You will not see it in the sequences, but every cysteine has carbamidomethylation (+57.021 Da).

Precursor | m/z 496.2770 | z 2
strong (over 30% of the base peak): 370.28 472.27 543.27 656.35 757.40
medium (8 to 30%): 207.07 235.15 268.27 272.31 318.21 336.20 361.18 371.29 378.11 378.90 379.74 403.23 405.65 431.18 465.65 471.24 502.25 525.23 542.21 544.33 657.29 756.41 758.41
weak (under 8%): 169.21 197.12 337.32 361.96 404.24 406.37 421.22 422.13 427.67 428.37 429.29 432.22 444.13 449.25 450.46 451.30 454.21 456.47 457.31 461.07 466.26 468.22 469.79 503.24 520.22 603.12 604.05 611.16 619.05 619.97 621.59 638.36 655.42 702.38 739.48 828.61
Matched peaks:
m/z 543.27: y5
m/z 370.28: y7-18(2+)
m/z 757.40: y7
m/z 472.27: y4
m/z 656.35: y6
m/z 431.18: b4-18
m/z 544.33: y5 13C
m/z 235.15: b2
m/z 207.07: a2
m/z 758.41: y7 13C
m/z 336.20: b3
m/z 657.29: y6 13C
m/z 502.25: b5-18
m/z 318.21: b3-18
m/z 272.31: y5(2+) or y2
m/z 432.22: b4-18 13C
m/z 520.22: b5
m/z 702.38: b7-18
m/z 421.22: a4
m/z 739.48: y7-18
m/z 454.21: y4-18
m/z 638.36: y6-18
m/z 828.61: y8
m/z 449.25: b4
m/z 503.24: b5-18 13C
Peptide: YATLATVSR(+10.01)
P(correct): 0.99
Mods: a heavy SILAC label on R9 | Elemental formula: C37[13C]6H72N8[15N]4O14 | Error: +2.1 ppm | Explained intensity: 65% | Bonds covered: 5 of 8 | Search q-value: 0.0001 | Protein's organism: Homo sapiens | Order not shown by the fragments: T6-R9

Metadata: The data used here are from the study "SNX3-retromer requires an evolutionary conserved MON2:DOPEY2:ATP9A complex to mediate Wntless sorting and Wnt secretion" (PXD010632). The sample was sourced from Homo sapiens. Recorded for this sample: strain: RPE-1; material: cell lysate; extract: GFP nanotrap immunoprecipitation; silac channels: GFP (light), GFP-SNX3 (medium), GFP-SNX12 (heavy). Protease used: trypsin. Acquired on LTQ Orbitrap Velos with CID. MS2 resolution: low (0.5 m/z tolerance).